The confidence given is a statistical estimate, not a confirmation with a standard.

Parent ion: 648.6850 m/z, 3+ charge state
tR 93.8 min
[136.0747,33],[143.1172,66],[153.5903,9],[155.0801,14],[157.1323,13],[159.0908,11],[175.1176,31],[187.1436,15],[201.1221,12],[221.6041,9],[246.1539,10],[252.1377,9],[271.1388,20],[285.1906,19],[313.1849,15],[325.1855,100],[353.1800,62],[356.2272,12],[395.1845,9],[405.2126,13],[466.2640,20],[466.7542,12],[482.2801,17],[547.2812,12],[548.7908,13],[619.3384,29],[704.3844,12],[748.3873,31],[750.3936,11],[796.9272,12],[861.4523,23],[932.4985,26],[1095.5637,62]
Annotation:
mz,ion
175.12,y1+
246.15,y2+
482.28,y4+
619.34,y5+
748.39,y6+
932.50,y8+
466.75,y8++
1095.56,y9+
353.18,b4+
466.26,b5+
155.08,a2+
325.19,a4+
271.14,AAAG internal
313.18,AAGI internal
405.21,AGIY internal
136.07,immonium Y
Likeliest peptide: (pyro)-QAGILAAAGIYALEHHVAR
P(correct): 0.99
Alternative assignments: none
Modified residues: cyclisation to pyroglutamate on the N-terminus
Formula: C88H138N26O24
Precursor mass error: -2.3 ppm
Matched intensity: 65%
Backbone bonds with an ion: 9 of 18
Observed mass: 1943.033 Da
Residues whose order the peaks leave open: Q1-I4, A6-I10, A12-L13, H16-V17

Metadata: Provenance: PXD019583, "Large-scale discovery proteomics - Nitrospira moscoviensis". Taxon: Nitrospira moscoviensis. Recorded for this sample: run type: fraction series; strain: M-1; genome: NZ_CP011801.1; material: cells; medium: NOB mineral salts medium with nitrite; setting: membrane bioreactor, steady state; extract: soluble protein fraction, high pH reversed-phase fractionated; fraction: high pH fraction 6. The peptides result from digestion with trypsin. The instrument used was Q Exactive.